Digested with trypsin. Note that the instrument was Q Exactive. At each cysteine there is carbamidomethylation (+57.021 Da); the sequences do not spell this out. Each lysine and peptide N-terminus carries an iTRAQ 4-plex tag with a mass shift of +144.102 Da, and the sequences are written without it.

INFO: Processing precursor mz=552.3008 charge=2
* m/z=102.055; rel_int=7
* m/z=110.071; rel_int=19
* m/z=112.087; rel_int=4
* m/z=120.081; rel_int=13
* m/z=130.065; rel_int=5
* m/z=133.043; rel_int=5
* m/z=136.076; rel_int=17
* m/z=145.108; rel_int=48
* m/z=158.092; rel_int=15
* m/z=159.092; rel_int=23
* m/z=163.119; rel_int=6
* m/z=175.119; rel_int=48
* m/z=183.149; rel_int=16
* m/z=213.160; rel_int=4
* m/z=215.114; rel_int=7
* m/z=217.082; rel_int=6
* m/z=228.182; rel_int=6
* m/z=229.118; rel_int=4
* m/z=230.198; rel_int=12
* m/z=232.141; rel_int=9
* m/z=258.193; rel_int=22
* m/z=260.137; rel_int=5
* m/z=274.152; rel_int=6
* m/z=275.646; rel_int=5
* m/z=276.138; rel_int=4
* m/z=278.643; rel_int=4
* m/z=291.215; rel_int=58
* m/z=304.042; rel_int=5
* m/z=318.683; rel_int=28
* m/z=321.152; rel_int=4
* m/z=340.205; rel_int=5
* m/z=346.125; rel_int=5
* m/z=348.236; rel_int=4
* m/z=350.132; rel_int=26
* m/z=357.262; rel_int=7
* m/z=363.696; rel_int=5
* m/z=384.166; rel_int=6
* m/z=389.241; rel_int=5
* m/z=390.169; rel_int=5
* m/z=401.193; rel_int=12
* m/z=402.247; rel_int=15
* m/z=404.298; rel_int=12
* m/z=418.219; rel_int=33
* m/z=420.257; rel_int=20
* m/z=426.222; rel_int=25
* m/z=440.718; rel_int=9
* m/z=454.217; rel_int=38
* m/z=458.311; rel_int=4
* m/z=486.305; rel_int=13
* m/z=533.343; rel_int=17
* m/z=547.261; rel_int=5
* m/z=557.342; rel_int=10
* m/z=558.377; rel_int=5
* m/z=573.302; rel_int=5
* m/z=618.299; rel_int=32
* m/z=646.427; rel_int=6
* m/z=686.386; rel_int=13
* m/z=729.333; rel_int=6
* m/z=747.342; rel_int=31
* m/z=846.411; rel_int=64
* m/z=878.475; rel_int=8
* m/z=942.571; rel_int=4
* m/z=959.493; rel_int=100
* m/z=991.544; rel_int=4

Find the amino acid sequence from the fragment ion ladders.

Precursor (2+) at m/z 552.3008: neutral mass 1102.587 Da.

y series, read from the C-terminus, beginning at water plus a proton (19.018):
y1 175.119: +156.101 = R
y2 232.141: +57.022 = G
y3 418.219: +186.078 = W
y4 547.261: +129.042 = E
y5 618.299: +71.038 = A
y6 747.342: +129.043 = E
y7 846.411: +99.069 = V
Between the last y ion and the whole peptide (MH+): 257.18 = L/I with the terminal +144.10

The b ladder begins at 1.007 (a proton) and is read from the N-terminus:
b1 258.193: +257.186 = L/I with the terminal +144.10
b2 357.262: +99.069 = V
b3 486.305: +129.043 = E
b4 557.342: +71.037 = A
b5 686.386: +129.044 = E
Step from the last b ion to MH+ less water: 399.20 = a gap that this step does not resolve

Match: LVEAEWGR, calculated mass 1102.589 Da. These steps cannot tell L from I.

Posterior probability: 0.99
Interpreted peaks: 846.411 [y7] | 145.108 [whole tag] | 175.119 [y1] | 418.219 [y3] | 618.299 [y5] | 747.342 [y6] | 159.092 [imm. W] | 258.193 [b1] | 158.092 [y1-NH3] | 686.386 [b5] | 486.305 [b3] | 230.198 [a1] | 401.193 [y3-NH3] | 557.342 [b4] | 232.141 [y2] | 357.262 [b2] | 102.055 [imm. E] | 215.114 [y2-NH3] | 729.333 [y6-H2O] | 547.261 [y4] | 112.087 [imm. R-NH3] | 458.311 [a3]